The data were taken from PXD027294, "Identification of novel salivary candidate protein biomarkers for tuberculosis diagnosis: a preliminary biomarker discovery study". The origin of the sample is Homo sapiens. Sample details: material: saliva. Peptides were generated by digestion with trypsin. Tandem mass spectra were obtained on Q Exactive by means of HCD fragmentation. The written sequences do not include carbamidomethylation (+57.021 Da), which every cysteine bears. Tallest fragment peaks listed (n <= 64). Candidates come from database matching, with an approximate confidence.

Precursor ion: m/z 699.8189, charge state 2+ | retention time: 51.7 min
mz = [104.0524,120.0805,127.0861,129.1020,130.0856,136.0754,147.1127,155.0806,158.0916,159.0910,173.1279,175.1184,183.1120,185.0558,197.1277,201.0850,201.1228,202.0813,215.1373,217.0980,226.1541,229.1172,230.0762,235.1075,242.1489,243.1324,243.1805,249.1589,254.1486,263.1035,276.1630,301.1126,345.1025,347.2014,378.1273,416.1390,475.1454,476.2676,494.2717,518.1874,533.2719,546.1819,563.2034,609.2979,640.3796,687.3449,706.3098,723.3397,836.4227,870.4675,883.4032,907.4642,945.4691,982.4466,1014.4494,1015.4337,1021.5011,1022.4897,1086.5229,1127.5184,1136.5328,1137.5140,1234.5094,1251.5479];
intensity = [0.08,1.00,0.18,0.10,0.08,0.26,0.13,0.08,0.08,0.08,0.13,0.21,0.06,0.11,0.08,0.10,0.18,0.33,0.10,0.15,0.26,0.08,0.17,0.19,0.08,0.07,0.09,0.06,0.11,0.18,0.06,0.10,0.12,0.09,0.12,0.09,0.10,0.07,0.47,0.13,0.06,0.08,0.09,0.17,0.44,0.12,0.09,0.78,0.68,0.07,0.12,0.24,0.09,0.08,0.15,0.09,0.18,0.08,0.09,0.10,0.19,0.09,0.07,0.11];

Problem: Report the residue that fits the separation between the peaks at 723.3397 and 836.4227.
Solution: Observed 113.0830, residue mass 113.0841, matched to leucine or isoleucine (L/I).

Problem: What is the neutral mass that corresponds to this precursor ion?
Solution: The value is 1397.623 Da, the product of (m/z − 1.00728) and 2.

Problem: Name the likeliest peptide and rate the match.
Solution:
1. FDDNAINDFATR - 99%

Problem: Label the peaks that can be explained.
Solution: 120.0805 imm(F), 723.3397 y6, 836.4227 y7, 494.2717 y4, 202.0813 internal-DN-CO, 907.4642 y8, 175.1184 y1, 1136.5328 y10, 235.1075 a2, 1021.5011 y9, 263.1035 b2, 609.2979 y5, 230.0762 internal-DN, 378.1273 b3, 345.1025 internal-DDN, 1251.5479 y11, 301.1126 internal-DNA, 475.1454 b4-NH3, 563.2034 b5, 416.1390 internal-DDNA, 347.2014 y3, 706.3098 y6-NH3, 158.0916 y1-NH3, 546.1819 b5-NH3, 476.2676 y4-H2O, 1234.5094 y11-NH3, 276.1630 y2

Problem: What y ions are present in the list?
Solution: y1, y2, y3, y4, y5, y6, y7, y8, y9, y10 and y11.

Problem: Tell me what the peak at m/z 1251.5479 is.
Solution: It is y11 at m/z 1251.5479: the last 11 residues (DDNAINDFATR), charge 1+.

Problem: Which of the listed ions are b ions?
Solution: b2, b3 and b5.